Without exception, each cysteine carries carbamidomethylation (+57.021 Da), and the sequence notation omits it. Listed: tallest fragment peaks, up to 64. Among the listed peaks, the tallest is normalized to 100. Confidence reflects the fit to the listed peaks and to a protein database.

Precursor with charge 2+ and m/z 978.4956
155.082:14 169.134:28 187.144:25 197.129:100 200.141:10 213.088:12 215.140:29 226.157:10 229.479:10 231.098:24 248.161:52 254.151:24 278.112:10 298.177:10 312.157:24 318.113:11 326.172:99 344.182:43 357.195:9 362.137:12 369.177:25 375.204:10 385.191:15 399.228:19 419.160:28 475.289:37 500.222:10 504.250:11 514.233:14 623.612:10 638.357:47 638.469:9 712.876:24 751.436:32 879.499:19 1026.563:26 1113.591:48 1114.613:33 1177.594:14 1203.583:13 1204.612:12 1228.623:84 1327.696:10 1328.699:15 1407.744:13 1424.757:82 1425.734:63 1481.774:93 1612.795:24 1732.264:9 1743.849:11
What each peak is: internal-GP at 155.08; a2+ at 187.14; b2-H2O+ at 197.13; internal-TE-H2O at 213.09; b2+ at 215.14; internal-TE at 231.10; y2+ at 248.16; internal-GPV at 254.15; internal-YN at 278.11; internal-PVD at 312.16; internal-EMG at 318.11; b3-H2O+ at 326.17; b3+ at 344.18; internal-TEM at 362.14; internal-GPVD at 369.18; internal-MGPV at 385.19; internal-TEMG at 419.16; y4+ at 475.29; b5-H2O+ at 514.23; y5+ at 638.36; y12++ at 712.88; y6+ at 751.44; y7+ at 879.50; y8+ at 1026.56; y9+ at 1113.59; y10+ at 1228.62; y11+ at 1327.70; y11+ iso1 at 1328.70; y12+ at 1424.76; y13+ at 1481.77; y14+ at 1612.80
Proposed peptides: {"ITEMGPVDSFQLYNITK": "99%"}
Formula: C88H138N20O28S
Mass error: +2.9 ppm
Explained intensity: 78%
Backbone bonds with an ion: 13 of 16
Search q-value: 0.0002
Neutral mass: 1954.977 Da
Cleavage: one end was not made by the enzyme
Residues the ladder does not order: I1-T2, N14-I15, T16-K17

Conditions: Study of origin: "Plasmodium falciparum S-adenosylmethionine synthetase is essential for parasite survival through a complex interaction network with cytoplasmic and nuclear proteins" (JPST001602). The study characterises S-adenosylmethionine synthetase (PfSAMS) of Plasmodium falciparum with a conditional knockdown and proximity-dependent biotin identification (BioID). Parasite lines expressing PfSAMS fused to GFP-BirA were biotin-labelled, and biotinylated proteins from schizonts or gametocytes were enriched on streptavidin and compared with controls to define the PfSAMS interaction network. The enzyme used for digestion was trypsin. Fragmentation was done with HCD.